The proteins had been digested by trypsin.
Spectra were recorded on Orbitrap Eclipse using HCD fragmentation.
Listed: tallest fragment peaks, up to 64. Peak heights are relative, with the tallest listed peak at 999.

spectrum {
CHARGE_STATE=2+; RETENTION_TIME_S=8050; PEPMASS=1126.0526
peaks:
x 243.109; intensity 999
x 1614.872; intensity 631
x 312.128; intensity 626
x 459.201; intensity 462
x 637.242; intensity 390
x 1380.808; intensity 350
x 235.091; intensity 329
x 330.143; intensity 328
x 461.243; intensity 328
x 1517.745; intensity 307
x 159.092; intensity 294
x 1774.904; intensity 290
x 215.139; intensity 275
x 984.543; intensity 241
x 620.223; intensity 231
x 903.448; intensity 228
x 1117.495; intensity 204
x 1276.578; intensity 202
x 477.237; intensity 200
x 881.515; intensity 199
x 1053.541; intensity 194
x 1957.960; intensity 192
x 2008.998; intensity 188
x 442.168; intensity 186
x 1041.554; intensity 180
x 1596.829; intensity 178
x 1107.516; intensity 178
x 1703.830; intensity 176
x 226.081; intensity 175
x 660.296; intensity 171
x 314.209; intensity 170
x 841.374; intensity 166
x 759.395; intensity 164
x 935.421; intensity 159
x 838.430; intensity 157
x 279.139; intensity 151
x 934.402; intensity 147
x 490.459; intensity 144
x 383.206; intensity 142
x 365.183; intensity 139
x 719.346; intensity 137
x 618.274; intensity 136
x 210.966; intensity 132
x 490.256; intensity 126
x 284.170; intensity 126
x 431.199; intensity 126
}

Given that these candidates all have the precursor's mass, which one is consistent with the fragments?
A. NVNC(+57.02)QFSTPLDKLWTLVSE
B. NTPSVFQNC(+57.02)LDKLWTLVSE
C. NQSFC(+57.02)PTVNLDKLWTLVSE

Option C.

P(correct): 99%
Peak annotations:
m/z 159.092: imm. W
m/z 215.139: internal TL
m/z 226.081: b2-NH3
m/z 235.091: y2
m/z 243.109: b2
m/z 312.128: b3-H2O
m/z 314.209: internal TLV
m/z 330.143: b3
m/z 459.201: b4-H2O
m/z 620.223: b5-NH3
m/z 637.242: b5
m/z 934.402: b8
m/z 1276.578: b11
m/z 1517.745: b13
m/z 1614.872: y14
m/z 1703.830: b14
m/z 1774.904: y15
m/z 2008.998: y17